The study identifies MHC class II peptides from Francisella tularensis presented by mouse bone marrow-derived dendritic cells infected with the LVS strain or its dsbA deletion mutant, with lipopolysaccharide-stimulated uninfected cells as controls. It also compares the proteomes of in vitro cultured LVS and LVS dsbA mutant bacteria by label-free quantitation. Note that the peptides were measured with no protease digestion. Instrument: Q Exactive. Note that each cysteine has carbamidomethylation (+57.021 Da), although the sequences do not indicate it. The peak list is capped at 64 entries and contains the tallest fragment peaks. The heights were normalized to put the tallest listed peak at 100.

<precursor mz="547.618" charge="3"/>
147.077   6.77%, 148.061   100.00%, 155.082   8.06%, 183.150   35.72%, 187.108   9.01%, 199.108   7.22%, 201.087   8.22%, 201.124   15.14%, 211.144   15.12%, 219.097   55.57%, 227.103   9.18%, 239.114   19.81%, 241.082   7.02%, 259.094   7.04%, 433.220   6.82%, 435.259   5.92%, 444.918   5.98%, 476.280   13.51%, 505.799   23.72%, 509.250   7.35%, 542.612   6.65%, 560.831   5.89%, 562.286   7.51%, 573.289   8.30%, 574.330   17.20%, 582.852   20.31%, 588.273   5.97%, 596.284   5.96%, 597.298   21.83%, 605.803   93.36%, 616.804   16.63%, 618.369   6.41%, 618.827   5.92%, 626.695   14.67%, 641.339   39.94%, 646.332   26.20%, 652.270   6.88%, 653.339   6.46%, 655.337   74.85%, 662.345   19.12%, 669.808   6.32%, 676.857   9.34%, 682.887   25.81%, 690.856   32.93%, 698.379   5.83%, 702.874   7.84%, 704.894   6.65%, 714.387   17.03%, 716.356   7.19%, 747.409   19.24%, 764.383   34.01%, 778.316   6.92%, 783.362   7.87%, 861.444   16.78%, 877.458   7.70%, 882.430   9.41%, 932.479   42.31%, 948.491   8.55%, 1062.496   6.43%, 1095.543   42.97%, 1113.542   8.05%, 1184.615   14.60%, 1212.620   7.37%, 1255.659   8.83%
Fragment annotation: 148.06 [y(1)], 219.10 [y(2)], 1095.54 [y(11)], 932.48 [y(10)], 183.15 [a(2)], 764.38 [y(15)++], 662.35 [b(13)++], 861.44 [y(9)], 616.80 [y(12)++], 211.14 [b(2)], 201.09 [y(2)-H2O], 702.87 [b(14)-H2O++], 433.22 [int PPTH], 653.34 [b(13)-H2O++], 596.28 [int PPTHY], 618.83 [b(12)++]
Top hit: IPPTHYAASRAASVAE
Estimated probability: 99%
PTMs: none
Chemical formula: C72H113N21O23
Calculated mass: 1639.8318 Da
Intensity explained: 37%
Cleavages seen: 10 of 15
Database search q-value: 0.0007
Source protein: Latexin (Lxn, P70202)
Residues: 3-18
Neutral mass: 1639.832 Da
Residues the ladder does not order: P3-T4, A8-A12